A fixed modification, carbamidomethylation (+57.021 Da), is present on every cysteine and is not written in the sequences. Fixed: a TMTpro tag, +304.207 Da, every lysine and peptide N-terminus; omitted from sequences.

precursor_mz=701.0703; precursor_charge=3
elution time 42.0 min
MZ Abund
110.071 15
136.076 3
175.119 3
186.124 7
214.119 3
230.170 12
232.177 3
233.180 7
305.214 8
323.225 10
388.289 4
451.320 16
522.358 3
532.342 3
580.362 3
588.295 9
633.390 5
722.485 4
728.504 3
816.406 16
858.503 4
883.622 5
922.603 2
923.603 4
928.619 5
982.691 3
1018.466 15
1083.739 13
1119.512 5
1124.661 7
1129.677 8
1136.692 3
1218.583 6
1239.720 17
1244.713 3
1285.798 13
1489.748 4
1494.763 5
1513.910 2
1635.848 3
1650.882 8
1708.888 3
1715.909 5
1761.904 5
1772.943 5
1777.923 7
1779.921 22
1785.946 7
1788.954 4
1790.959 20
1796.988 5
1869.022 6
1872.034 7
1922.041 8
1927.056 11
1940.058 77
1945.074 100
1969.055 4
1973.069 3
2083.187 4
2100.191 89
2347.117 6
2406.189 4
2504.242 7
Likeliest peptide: N(-nh3)GEIDSDTVKK
Conf.: 70%
Measured neutral mass: 2100.189 Da
Marked peaks: 305.214 cleaved tag, 451.320 y1, 588.295 b3, 816.406 b5, 883.622 y2, 982.691 y3, 1018.466 b7, 1083.739 y4, 1119.512 b8, 1218.583 b9, 1285.798 y6, 1513.910 y8, 1650.882 b10

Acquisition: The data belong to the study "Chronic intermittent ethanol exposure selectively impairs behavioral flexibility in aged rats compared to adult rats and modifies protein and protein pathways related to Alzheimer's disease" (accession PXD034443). Sampled organism(s): Rattus norvegicus. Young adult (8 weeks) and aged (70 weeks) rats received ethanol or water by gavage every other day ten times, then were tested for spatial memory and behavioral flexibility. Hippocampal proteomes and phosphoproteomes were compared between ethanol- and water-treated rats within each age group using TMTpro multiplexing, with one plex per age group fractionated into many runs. Experimental condition: material: hippocampus; time: young adult (8 weeks old at start); tmt mix: ethanol gavage and water gavage rats; fraction: 24. Proteins were proteolysed with trypsin. Instrument used: Q Exactive HF.